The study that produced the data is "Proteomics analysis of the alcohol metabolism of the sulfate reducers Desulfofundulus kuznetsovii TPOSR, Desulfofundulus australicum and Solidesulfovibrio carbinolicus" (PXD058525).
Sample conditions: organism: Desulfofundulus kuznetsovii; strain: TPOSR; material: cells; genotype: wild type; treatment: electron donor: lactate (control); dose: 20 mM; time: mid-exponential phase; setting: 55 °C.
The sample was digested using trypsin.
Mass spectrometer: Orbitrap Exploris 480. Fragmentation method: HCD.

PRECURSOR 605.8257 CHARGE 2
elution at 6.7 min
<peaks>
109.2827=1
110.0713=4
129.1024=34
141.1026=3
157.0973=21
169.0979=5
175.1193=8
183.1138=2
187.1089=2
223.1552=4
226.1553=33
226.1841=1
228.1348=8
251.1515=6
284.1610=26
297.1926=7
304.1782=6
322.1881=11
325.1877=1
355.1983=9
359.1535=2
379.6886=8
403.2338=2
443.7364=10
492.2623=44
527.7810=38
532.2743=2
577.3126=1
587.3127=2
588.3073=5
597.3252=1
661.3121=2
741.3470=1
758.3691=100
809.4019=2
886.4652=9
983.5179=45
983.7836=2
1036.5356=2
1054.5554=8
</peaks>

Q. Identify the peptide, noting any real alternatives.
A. GVAPKPEEVER
P(correct): 99%

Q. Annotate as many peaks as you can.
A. 129.1024 a2, 141.1026 int. AP-CO, 157.0973 b2, 169.0979 int. AP, 175.1193 y1, 226.1553 int. PK, 228.1348 b3, 297.1926 a4, 325.1877 b4, 355.1983 int. KPE, 379.6886 y6++, 403.2338 y3, 443.7364 y7++, 492.2623 y8++, 527.7810 y9++, 532.2743 y4, 577.3126 y10++, 661.3121 y5, 741.3470 y6-NH3, 758.3691 y6, 886.4652 y7, 983.5179 y8, 1036.5356 b10, 1054.5554 y9

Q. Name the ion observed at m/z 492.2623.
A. The peak at m/z 492.2623 comes from y8++, that is, the last 8 residues (PKPEEVER), charge 2+.

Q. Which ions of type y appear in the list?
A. y1, y3, y4, y5, y6, y7, y8, y9 and y10.